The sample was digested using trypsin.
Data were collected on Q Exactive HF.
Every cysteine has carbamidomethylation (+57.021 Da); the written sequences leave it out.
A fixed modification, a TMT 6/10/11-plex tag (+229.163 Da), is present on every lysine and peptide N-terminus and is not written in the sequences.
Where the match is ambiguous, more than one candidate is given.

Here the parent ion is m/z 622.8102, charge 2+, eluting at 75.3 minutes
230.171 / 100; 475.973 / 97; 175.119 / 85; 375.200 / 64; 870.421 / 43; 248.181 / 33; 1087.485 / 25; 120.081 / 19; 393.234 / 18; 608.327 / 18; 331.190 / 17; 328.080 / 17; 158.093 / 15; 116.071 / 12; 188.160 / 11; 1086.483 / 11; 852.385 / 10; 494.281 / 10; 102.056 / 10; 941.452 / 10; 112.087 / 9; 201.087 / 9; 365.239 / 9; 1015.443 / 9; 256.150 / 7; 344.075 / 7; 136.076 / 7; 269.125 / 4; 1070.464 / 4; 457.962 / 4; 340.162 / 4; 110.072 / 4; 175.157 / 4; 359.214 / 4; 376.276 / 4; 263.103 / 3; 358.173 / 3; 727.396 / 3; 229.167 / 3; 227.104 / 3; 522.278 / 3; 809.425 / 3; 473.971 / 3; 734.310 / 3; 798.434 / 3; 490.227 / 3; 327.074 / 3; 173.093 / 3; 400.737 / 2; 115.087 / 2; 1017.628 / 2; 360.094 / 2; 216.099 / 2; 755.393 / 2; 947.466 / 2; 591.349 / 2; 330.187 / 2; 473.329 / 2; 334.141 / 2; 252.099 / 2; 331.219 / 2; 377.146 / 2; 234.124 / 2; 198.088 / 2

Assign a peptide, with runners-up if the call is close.
YTNFDAER [confident, 99%]

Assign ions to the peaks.
102.056: E immonium; 112.087: R-NH3 immonium; 120.081: F immonium; 136.076: Y immonium; 158.093: y(1)-NH3; 173.093: internal AE-CO; 175.119: y(1); 198.088: internal TN-H2O; 201.087: internal AE; 216.099: internal TN; 230.171: intact tag; 263.103: internal FD; 334.141: internal FDA; 358.173: y(3)-NH3; 365.239: a(1); 375.200: y(3); 377.146: internal NFD; 393.234: b(1); 490.227: y(4); 494.281: b(2); 608.327: b(3); 727.396: a(4); 734.310: y(6)-NH3; 755.393: b(4); 852.385: y(7); 870.421: b(5); 941.452: b(6)

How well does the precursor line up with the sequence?
That is an error of +1.8 ppm, since the calculated m/z is 622.8091.

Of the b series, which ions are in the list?
b1, b2, b3, b4, b5 and b6.

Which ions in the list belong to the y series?
y1, y3, y4 and y7.

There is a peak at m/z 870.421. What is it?
The m/z 870.421 peak is b(5), meaning the first 5 residues (YTNFD), charge 1+.